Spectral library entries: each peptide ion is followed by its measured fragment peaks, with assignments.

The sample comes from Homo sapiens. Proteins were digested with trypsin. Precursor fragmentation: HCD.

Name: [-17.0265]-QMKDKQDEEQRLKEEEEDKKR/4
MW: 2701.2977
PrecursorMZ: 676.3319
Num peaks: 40
129.102 100
167.082 14
175.119 52 y1
216.158 20 y3++
226.119 14
273.671 16 y4++
303.213 17 y2
329.187 15 y5-H2O++
393.708 16 y6-H2O++
402.714 19 y6++
431.308 38 y3
486.201 50 b4
529.952 27 y12+++
546.335 35 y4
590.955 14
609.977 12
614.297 16 b5
615.814 17 y19++++
615.981 30 y14+++
616.063 22 y19++++ 13C
654.322 12 y15+++
654.657 19 y15+++ 13C
667.573 22
667.824 18
671.829 61 prec-H2O++++
672.078 91 prec-NH3++++
672.328 97 prec-NH3++++ 13C
691.337 24
697.343 20
739.708 29 y17+++
772.379 13
778.050 27 y18+++
804.421 22 y6
857.381 22 b7
858.948 12 y13++
923.968 12
933.463 14 y7
950.450 12
980.982 18 y15++
1045.010 12 y16++
ID confidence: secure